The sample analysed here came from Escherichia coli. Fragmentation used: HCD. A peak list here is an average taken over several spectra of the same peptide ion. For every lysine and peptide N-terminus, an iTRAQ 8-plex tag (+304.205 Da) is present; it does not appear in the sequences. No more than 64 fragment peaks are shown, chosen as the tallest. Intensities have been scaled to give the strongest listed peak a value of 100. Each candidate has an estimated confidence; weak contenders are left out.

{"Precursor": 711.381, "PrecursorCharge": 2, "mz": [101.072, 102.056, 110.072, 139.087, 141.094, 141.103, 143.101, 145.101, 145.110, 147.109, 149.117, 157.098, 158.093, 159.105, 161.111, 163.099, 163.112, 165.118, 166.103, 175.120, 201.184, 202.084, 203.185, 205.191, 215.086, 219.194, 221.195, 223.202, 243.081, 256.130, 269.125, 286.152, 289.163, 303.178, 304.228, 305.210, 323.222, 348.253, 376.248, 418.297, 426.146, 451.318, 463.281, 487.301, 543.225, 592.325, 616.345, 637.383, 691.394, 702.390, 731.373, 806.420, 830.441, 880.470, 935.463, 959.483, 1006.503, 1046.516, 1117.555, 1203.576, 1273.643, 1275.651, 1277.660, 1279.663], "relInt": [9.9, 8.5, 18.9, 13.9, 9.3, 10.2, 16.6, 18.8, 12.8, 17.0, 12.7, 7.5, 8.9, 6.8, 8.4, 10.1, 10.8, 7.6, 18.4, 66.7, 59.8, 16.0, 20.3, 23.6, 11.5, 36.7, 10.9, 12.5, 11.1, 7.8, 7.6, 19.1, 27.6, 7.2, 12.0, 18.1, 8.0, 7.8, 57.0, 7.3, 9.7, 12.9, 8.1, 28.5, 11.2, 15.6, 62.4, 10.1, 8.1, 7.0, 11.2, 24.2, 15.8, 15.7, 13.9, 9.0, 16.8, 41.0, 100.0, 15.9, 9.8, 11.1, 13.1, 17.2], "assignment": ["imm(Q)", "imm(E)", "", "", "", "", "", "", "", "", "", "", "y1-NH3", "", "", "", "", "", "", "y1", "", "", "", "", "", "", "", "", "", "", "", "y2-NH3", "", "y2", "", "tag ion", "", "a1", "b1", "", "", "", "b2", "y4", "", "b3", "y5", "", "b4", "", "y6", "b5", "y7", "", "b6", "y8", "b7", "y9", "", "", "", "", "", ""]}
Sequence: ASEVDEALQR (99%)
Chemical formula: C52[13C]7H100N17[15N]O22; Intensity explained: 39%; Protein: Pyruvate dehydrogenase [ubiquinone] (poxB, P07003); Position in protein: 504-513; Organism: Escherichia coli; Order taken from the database: none